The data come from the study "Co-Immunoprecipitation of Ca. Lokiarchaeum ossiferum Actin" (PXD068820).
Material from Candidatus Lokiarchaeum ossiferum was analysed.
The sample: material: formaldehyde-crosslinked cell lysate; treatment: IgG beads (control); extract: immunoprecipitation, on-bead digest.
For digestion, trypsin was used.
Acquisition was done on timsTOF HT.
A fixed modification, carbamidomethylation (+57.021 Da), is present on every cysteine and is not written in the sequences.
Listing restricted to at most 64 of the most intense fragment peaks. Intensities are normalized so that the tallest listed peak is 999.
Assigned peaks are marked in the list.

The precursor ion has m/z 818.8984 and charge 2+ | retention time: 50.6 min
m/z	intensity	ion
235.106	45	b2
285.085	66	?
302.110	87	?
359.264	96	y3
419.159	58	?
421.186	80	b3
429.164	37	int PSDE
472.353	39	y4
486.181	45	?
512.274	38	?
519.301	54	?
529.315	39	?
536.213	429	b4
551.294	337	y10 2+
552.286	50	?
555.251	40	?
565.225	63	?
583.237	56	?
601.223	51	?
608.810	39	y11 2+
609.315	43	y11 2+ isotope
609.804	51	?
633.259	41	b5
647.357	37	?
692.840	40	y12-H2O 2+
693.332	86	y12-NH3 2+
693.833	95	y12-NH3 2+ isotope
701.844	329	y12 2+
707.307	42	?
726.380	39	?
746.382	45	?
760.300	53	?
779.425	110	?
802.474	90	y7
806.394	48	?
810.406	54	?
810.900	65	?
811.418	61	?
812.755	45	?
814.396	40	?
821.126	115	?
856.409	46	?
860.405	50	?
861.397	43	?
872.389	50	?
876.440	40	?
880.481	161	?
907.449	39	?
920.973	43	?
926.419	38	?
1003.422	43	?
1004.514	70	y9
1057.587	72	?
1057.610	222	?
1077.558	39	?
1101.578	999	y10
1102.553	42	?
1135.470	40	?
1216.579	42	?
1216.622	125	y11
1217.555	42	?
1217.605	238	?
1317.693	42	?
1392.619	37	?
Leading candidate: SFWDPSDENSIIVK - 99%
Molecular formula: C74H109N17O25
Backbone bonds with an ion: 7 of 13
Protein's organism: Candidatus Lokiarchaeum
Precursor neutral mass: 1635.782 Da
Order taken from the database: S1-F2, S6-D7, E8-S10, I12-K14